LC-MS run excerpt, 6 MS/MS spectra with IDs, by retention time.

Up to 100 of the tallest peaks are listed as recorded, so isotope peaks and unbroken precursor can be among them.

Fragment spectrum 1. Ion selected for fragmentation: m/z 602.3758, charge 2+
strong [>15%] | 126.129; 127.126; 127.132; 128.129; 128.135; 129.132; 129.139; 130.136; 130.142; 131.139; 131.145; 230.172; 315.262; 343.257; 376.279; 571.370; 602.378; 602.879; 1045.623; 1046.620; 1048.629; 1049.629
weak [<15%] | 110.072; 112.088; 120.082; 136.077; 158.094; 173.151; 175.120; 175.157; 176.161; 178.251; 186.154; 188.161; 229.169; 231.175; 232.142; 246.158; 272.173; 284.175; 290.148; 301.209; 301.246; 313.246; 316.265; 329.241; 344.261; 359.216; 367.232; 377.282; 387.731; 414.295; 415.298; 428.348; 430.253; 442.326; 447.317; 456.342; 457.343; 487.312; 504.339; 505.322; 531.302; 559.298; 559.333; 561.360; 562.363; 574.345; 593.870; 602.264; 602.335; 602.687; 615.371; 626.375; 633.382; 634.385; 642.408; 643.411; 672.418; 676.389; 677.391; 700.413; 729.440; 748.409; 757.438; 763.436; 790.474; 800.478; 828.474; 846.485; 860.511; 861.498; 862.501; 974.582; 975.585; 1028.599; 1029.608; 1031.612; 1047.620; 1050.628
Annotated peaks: 376.279 y1 +K[+229.1629], 447.317 y2 +A, 633.382 y4 +DA, 748.409 y5 +D, 861.498 y6 +I, 343.257 b1 +[+229.1629]-L, 456.342 b2 +I, 571.370 b3 +D, 757.438 b5 +DA, 828.474 b6 +A, 615.371 y4-H2O, 315.262 a1, 428.348 a2, 729.440 a5, 800.478 a6, 602.378 precursor++, 230.172 cleaved tag, 126.129 reporter ion, 127.126 reporter ion, 127.132 reporter ion, 128.129 reporter ion, 128.135 reporter ion, 129.132 reporter ion, 129.139 reporter ion, 130.136 reporter ion, 130.142 reporter ion, 131.139 reporter ion, 131.145 reporter ion, 231.175 cleaved tag 13C, 316.265 a1 13C, 344.261 b1 13C, 377.282 y1 13C, 457.343 b2 13C, 602.879 precursor++ 13C, 634.385 y4 13C, 862.501 y6 13C
Candidate peptides:
* [+229.1629]-LIDDAAK[+229.1629], probability 0.85
* something unlisted, probability 0.15
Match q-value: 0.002; Taxon: Desulfitobacterium hafniense; Order not shown by the fragments: D4-A5
Another precursor seems to contribute: [+229.1629]-IAIDNAK[+229.1629], charge 2, m/z 601.88; its peaks: 414.295 b2, 561.360 y3, 642.408 b4, 676.389 y4, 860.511 y6

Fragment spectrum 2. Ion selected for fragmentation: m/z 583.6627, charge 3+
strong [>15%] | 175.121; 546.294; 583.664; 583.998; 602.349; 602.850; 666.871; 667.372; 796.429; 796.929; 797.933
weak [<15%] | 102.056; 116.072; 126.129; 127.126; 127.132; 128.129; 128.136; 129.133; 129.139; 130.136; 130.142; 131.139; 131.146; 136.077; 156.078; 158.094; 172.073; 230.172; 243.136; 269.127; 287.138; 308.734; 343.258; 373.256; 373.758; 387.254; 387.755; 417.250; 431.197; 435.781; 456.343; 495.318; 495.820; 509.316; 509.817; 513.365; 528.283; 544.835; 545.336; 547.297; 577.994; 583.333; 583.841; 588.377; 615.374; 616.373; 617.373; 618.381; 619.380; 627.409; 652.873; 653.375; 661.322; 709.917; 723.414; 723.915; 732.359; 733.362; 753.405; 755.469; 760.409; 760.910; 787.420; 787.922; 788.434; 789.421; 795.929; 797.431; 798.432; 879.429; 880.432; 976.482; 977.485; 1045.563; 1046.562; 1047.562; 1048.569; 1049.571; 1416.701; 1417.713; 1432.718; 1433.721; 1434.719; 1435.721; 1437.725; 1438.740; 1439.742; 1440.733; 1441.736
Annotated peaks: 175.121 y1 +R, 417.250 y3 +LE, 546.294 y4 +E, 661.322 y5 +D, 732.359 y6 +A, 879.429 y7 +F, 976.482 y8 +P, 387.254 b3++ +[+229.1629]-GK[+229.1629]E, 435.781 b4++ +P, 509.316 b5++ +F, 544.835 b6++ +A, 602.349 b7++ +D, 666.871 b8++ +E, 723.414 b9++ +L, 158.094 y1-NH3, 287.138 y2-NH3, 528.283 y4-H2O, 583.664 precursor+++, 243.136 internal EL, 431.197 internal PFAD, 102.056 E immonium, 230.172 cleaved tag, 126.129 reporter ion, 127.126 reporter ion, 127.132 reporter ion, 128.129 reporter ion, 128.136 reporter ion, 129.133 reporter ion, 129.139 reporter ion, 130.136 reporter ion, 130.142 reporter ion, 131.139 reporter ion, 131.146 reporter ion, 387.755 b3++ 13C, 509.817 b5++ 13C, 545.336 b6++ 13C, 547.297 y4 13C, 602.850 b7++ 13C, 667.372 b8++ 13C, 733.362 y6 13C, 880.432 y7 13C, 977.485 y8 13C
Candidate peptides:
* [+229.1629]-GK[+229.1629]EPFADELER, probability 0.99
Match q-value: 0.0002; Taxon: Desulfitobacterium hafniense; Order not shown by the fragments: G1-E3

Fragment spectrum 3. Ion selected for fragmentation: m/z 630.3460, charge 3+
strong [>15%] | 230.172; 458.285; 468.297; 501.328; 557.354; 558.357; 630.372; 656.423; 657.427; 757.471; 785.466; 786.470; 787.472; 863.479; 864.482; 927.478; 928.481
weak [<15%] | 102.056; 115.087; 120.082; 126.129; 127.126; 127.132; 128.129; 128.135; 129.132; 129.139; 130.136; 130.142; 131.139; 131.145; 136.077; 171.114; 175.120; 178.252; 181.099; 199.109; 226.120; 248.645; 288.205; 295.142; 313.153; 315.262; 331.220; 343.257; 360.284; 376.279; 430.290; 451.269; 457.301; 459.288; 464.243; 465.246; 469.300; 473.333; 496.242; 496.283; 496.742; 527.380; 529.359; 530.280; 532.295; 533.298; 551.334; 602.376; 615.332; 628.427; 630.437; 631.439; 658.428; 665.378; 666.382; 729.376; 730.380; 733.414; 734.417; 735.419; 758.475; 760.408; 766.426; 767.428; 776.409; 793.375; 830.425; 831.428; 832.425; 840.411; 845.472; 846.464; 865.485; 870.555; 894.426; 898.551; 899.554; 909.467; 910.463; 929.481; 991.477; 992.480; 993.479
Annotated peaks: 175.120 y1 +R, 288.205 y2 +I, 532.295 y4 +PM[+15.9949], 793.375 y6 +NM[+15.9949], 894.426 y7 +T, 991.477 y8 +P, 496.242 y8++, 343.257 b1 +[+229.1629]-L, 458.285 b2 +D, 557.354 b3 +V, 656.423 b4 +V, 785.466 b5 +E, 898.551 b6 +I, 468.297 y4-CH4SO, 615.332 y5-CH4SO, 729.376 y6-CH4SO, 830.425 y7-CH4SO, 927.478 y8-CH4SO, 464.243 y8-CH4SO++, 315.262 a1, 430.290 a2, 529.359 a3, 628.427 a4, 757.471 a5, 870.555 a6, 171.114 internal PT-CO, 181.099 internal PT-H2O, 199.109 internal PT, 295.142 internal PTN-H2O, 313.153 internal PTN, 102.056 E immonium, 230.172 cleaved tag, 126.129 reporter ion, 127.126 reporter ion, 127.132 reporter ion, 128.129 reporter ion, 128.135 reporter ion, 129.132 reporter ion, 129.139 reporter ion, 130.136 reporter ion, 130.142 reporter ion, 131.139 reporter ion, 131.145 reporter ion, 459.288 b2 13C, 469.300 y4-CH4SO 13C, 496.742 y8++ 13C, 533.298 y4 13C, 558.357 b3 13C, 657.427 b4 13C, 658.428 b4 13C2, 730.380 y6-CH4SO 13C, 758.475 a5 13C, 786.470 b5 13C, 787.472 b5 13C2, 831.428 y7-CH4SO 13C, 832.425 y7-CH4SO 13C2, 899.554 b6 13C, 928.481 y8-CH4SO 13C, 929.481 y8-CH4SO 13C2, 992.480 y8 13C, 993.479 y8 13C2
Candidate peptides:
* [+229.1629]-LDVVEIPTNM[+15.9949]PM[+15.9949]IR, probability 0.99
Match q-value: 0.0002; Taxon: Desulfitobacterium hafniense; Order not shown by the fragments: N9-M10, P11-M12

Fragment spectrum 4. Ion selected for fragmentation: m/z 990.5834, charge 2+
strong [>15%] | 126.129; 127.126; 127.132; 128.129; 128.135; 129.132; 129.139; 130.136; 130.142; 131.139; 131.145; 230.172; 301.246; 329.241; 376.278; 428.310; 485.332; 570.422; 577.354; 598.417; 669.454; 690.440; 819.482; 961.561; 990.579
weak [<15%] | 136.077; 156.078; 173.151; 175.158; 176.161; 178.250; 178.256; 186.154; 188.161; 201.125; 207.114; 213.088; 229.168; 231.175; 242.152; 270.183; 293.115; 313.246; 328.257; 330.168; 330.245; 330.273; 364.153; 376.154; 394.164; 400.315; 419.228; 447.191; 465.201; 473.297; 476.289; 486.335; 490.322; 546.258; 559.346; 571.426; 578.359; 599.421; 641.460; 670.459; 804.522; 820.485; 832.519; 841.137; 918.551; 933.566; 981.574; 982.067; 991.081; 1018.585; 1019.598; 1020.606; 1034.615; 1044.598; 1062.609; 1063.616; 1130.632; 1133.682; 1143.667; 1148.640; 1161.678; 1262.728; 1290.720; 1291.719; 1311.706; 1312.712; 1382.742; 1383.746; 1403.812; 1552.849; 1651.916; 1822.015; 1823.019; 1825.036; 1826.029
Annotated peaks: 376.278 y1 +K[+229.1629], 490.322 y2 +N, 577.354 y3 +S, 690.440 y4 +L, 819.482 y5 +E, 918.551 y6 +V, 1019.598 y7 +T, 1148.640 y8 +E, 1311.706 y9 +Y, 1382.742 y10 +A, 1552.849 y12 +GI, 1651.916 y13 +V, 329.241 b1 +[+229.1629]-V, 428.310 b2 +V, 485.332 b3 +G, 598.417 b4 +I, 669.454 b5 +A, 832.519 b6 +Y, 961.561 b7 +E, 1062.609 b8 +T, 1161.678 b9 +V, 1290.720 b10 +E, 1403.812 b11 +L, 473.297 y2-NH3, 559.346 y3-H2O, 1130.632 y8-H2O, 1044.598 b8-H2O, 1143.667 b9-H2O, 301.246 a1, 400.315 a2, 570.422 a4, 641.460 a5, 804.522 a6, 933.566 a7, 1034.615 a8, 1133.682 a9, 1262.728 a10, 981.574 precursor-H2O++, 990.579 precursor++, 201.125 internal TV, 242.152 internal GIA, 270.183 internal VGI, 293.115 internal YE, 330.168 internal ETV, 364.153 internal AYE, 376.154 internal YET-H2O, 394.164 internal YET, 465.201 internal AYET, 136.077 Y immonium, 230.172 cleaved tag, 126.129 reporter ion, 127.126 reporter ion, 127.132 reporter ion, 128.129 reporter ion, 128.135 reporter ion, 129.132 reporter ion, 129.139 reporter ion, 130.136 reporter ion, 130.142 reporter ion, 131.139 reporter ion, 131.145 reporter ion, 231.175 cleaved tag 13C, 330.245 b1 13C, 486.335 b3 13C, 571.426 a4 13C, 578.359 y3 13C, 599.421 b4 13C, 670.459 b5 13C, 820.485 y5 13C, 982.067 precursor-H2O++ 13C, 991.081 precursor++ 13C, 1020.606 y7 13C, 1063.616 b8 13C, 1291.719 b10 13C, 1312.712 y9 13C, 1383.746 y10 13C
Candidate peptides:
* [+229.1629]-VVGIAYETVELSNK[+229.1629], probability 0.99
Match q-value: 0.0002; Taxon: Desulfitobacterium hafniense; Order not shown by the fragments: none

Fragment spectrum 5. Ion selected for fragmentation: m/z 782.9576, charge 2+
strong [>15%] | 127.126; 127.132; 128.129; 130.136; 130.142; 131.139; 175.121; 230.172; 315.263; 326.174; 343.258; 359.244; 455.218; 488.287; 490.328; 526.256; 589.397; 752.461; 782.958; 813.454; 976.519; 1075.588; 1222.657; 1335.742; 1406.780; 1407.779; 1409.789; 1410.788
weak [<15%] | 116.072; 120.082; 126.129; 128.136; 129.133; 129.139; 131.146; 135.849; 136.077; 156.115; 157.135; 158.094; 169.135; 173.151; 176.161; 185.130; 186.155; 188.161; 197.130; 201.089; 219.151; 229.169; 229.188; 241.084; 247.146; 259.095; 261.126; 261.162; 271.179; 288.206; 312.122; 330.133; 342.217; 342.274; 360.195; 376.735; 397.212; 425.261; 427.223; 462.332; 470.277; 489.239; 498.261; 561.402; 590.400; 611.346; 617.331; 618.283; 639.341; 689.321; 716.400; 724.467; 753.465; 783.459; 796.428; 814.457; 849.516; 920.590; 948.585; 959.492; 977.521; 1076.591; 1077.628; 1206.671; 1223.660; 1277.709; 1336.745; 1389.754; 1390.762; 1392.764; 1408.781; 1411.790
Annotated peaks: 175.121 y1 +R, 288.206 y2 +I, 359.244 y3 +A, 488.287 y4 +E, 617.331 y5 +E, 716.400 y6 +V, 813.454 y7 +P, 976.519 y8 +Y, 1075.588 y9 +V, 1222.657 y10 +F, 343.258 b1 +[+229.1629]-I, 490.328 b2 +F, 589.397 b3 +V, 752.461 b4 +Y, 849.516 b5 +P, 948.585 b6 +V, 1077.628 b7 +E, 1206.671 b8 +E, 1277.709 b9 +A, 158.094 y1-NH3, 271.179 y2-NH3, 342.217 y3-NH3, 470.277 y4-H2O, 796.428 y7-NH3, 959.492 y8-NH3, 315.263 a1, 462.332 a2, 561.402 a3, 724.467 a4, 920.590 a6, 782.958 precursor++, 157.135 internal AI-CO, 169.135 internal PV-CO, 185.130 internal AI, 197.130 internal PV, 201.089 internal EA, 219.151 internal FV-CO, 241.084 internal EE-H2O, 247.146 internal FV, 259.095 internal EE, 261.126 internal YP, 312.122 internal EEA-H2O, 326.174 internal PVE, 330.133 internal EEA, 360.195 internal VYP, 455.218 internal PVEE, 489.239 internal YPVE, 526.256 internal PVEEA, 639.341 internal PVEEAI, 120.082 F immonium, 136.077 Y immonium, 230.172 cleaved tag, 126.129 reporter ion, 127.126 reporter ion, 127.132 reporter ion, 128.129 reporter ion, 128.136 reporter ion, 129.133 reporter ion, 129.139 reporter ion, 130.136 reporter ion, 130.142 reporter ion, 131.139 reporter ion, 131.146 reporter ion, 590.400 b3 13C, 753.465 b4 13C, 783.459 precursor++ 13C, 814.457 y7 13C, 977.521 y8 13C, 1076.591 y9 13C, 1223.660 y10 13C
Candidate peptides:
* [+229.1629]-IFVYPVEEAIR, probability 0.99
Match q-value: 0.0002; Taxon: Desulfitobacterium hafniense; Order not shown by the fragments: none

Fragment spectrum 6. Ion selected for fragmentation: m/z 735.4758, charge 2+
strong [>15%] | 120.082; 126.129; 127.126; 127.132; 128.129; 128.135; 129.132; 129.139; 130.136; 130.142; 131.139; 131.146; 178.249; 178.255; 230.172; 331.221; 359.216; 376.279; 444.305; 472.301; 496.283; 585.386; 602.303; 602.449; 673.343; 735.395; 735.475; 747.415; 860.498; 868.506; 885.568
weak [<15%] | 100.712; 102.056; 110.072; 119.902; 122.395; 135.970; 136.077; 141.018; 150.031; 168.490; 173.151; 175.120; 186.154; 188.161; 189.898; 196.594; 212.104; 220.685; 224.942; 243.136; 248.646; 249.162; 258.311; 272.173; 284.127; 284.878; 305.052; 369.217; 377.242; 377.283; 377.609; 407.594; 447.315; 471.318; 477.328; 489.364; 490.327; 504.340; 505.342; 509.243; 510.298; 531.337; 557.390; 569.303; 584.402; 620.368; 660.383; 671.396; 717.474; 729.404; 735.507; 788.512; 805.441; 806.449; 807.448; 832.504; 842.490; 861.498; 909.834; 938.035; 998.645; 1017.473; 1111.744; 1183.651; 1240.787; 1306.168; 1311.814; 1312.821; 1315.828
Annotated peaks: 376.279 y1 +K[+229.1629], 489.364 y2 +L, 602.449 y3 +L, 717.474 y4 +D, 788.512 y5 +A, 885.568 y6 +P, 998.645 y7 +L, 1111.744 y8 +L, 359.216 b1 +[+229.1629]-E, 472.301 b2 +L, 585.386 b3 +L, 868.506 b6 +PAD, 331.221 a1, 444.305 a2, 557.390 a3, 735.475 precursor++, 284.127 internal PAD, 510.298 internal PADLL, 102.056 E immonium, 230.172 cleaved tag, 126.129 reporter ion, 127.126 reporter ion, 127.132 reporter ion, 128.129 reporter ion, 128.135 reporter ion, 129.132 reporter ion, 129.139 reporter ion, 130.136 reporter ion, 130.142 reporter ion, 131.139 reporter ion, 131.146 reporter ion, 377.283 y1 13C
Candidate peptides:
* [+229.1629]-ELLPADLLK[+229.1629], probability 0.99
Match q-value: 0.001; Taxon: Desulfitobacterium hafniense; Order not shown by the fragments: none

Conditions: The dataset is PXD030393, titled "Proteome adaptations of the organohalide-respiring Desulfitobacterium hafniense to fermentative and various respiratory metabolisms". Origin (species): Desulfitobacterium hafniense DCB-2. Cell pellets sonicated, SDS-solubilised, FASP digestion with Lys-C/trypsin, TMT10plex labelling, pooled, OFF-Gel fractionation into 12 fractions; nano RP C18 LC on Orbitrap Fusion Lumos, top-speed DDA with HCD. Recorded for this sample: strain: DCB-2; material: cells; extract: OFF-Gel peptide fraction; fraction: 02. Digestion was done with trypsin. The instrument in this experiment was Orbitrap Fusion Lumos; ions were fragmented by HCD.